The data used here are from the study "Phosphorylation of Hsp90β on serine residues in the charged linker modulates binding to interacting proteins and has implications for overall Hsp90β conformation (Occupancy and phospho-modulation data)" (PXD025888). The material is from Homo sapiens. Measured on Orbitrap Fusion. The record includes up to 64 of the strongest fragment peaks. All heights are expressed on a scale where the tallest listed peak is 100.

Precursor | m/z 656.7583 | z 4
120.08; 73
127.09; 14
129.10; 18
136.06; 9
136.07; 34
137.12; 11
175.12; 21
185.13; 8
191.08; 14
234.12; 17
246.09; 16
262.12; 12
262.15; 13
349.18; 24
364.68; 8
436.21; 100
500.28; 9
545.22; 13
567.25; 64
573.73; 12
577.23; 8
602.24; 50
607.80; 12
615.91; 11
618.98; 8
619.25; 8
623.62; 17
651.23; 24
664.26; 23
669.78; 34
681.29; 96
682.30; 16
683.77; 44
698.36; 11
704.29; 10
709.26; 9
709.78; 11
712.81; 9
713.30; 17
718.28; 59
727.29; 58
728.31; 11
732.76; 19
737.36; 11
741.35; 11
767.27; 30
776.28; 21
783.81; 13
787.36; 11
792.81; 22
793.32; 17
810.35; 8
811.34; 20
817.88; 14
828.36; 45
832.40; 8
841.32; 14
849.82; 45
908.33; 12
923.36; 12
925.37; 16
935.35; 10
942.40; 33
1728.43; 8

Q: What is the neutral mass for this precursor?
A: Take the m/z, subtract 1.00728, multiply what remains by 4, and you get 2623.004 Da.

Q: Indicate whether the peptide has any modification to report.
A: Yes. Modification list: phosphorylation on S4.

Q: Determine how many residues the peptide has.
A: The peptide is 24 residues long.

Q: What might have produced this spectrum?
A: GPPS[+79.9663]RGGHMDDGGYSMNFNMSSSR (confident)

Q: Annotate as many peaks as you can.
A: 120.08 -> immonium F | 127.09 -> a2 | 136.07 -> immonium Y | 175.12 -> y1 | 234.12 -> b3-H2O | 246.09 -> internal-MN | 262.12 -> internal-NF | 262.15 -> y2 | 349.18 -> y3 | 364.68 -> b8-H3PO4 2+ | 436.21 -> y4 | 545.22 -> b11-H3PO4 2+ | 567.25 -> y5 | 573.73 -> b12-H3PO4 2+ | 602.24 -> b13-H3PO4 2+ | 651.23 -> b13 2+ | 664.26 -> y6-NH3 | 681.29 -> y6 | 682.30 -> y6 iso1 | 683.77 -> b14-H3PO4 2+ | 727.29 -> b15-H3PO4 2+ | 732.76 -> b14 2+ | 767.27 -> b15-H2O 2+ | 776.28 -> b15 2+ | 792.81 -> b16-H3PO4 2+ | 793.32 -> b16-H3PO4 2+ iso1 | 810.35 -> y7-H2O | 811.34 -> y7-NH3 | 828.36 -> y7 | 849.82 -> b17-H3PO4 2+ | 923.36 -> b18-H3PO4 2+ | 925.37 -> y8-NH3 | 942.40 -> y8

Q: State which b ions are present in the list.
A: b13, b14 and b15.

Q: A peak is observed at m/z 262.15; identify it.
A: The peak at m/z 262.15 comes from y2, that is, the last 2 residues (SR), charge 1+.

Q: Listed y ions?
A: y1, y2, y3, y4, y5, y6, y7 and y8.